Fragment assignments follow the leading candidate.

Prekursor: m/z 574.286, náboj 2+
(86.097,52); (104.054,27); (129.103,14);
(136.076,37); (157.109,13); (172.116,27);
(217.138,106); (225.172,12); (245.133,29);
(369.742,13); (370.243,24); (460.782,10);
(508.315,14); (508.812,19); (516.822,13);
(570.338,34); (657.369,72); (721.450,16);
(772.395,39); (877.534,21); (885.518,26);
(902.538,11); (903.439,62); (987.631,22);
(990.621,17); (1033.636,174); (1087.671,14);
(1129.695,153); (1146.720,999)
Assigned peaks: L/I immonium (86.097), M immonium (104.054), a_2 (217.138), b_2 (245.133), y_5 (570.338), y_6 (657.369), y_7 (772.395), y_8 (903.439)
Peptide: MLMDSPLNRA
Conf.: 90%
Other possibilities: nothing close
Modified residues: none | Elemental formula: C47H82N14O15S2 | Bonds covered: 4 of 9 | Protein's organism: Homo sapiens | Order not shown by the fragments: M1-L2, P6-A10

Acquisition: Species of origin: Homo sapiens. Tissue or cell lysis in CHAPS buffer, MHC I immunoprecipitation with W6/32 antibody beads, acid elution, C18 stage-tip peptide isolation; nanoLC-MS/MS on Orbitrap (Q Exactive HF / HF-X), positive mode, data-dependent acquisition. Conditions of this sample: extract: MHC class I immunoprecipitated peptides. Was there a digestion step? No, the peptides were measured without protease treatment.